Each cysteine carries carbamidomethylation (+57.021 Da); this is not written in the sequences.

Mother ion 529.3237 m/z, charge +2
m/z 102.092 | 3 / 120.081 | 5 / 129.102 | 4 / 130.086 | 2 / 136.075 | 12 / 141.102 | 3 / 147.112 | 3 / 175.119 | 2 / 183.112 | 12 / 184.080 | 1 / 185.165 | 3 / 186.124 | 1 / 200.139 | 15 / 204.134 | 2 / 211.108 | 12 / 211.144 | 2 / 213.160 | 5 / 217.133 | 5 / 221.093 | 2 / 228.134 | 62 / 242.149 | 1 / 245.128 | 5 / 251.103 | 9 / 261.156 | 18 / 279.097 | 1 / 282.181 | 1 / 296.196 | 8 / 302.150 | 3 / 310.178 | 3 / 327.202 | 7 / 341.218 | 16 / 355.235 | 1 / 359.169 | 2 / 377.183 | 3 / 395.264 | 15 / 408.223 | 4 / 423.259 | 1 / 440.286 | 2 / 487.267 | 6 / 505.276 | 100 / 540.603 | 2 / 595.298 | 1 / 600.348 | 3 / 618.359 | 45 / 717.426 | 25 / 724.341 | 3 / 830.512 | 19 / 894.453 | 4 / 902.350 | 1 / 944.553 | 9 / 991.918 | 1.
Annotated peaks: y5 505.276, b2 228.134, y6 618.359, y7 717.426, y8 830.512, y3 261.156, b3 341.218, a2 200.139, b2-17 211.108, y9 944.553, int(NLV) 327.202, int(PF-28) 217.133, F immonium 120.081, int(PF) 245.128, int(LV) 213.160, y4 408.223, y1-18 129.102, y1 147.112, int(LV-28) 185.165, int(PFG) 302.150, b4 440.286, int(IP) 211.144, int(PFGG) 359.169, y2 204.134, y1-17 130.086, y2-18 186.124, b4-17 423.259
Candidate peptides: {"INLVIPFGGK": "high"}
PTMs: none | Formula: C51H84N12O12 | Monoisotopic mass: 1056.6332 Da | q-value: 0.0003 | Protein: Myosin-binding protein H (mybphb, A6H8Q3) | Position in protein: 239-248 | Measured neutral mass: 1056.633 Da

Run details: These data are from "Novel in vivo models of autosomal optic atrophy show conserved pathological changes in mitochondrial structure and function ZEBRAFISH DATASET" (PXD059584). The biological source of the sample is Danio rerio. Conditions of this sample: material: larval heads. The enzyme used for digestion was trypsin. What were the spectra measured on? Q Exactive. Processing: isotope clusters collapsed and converted to charge 1; other peaks left as measured.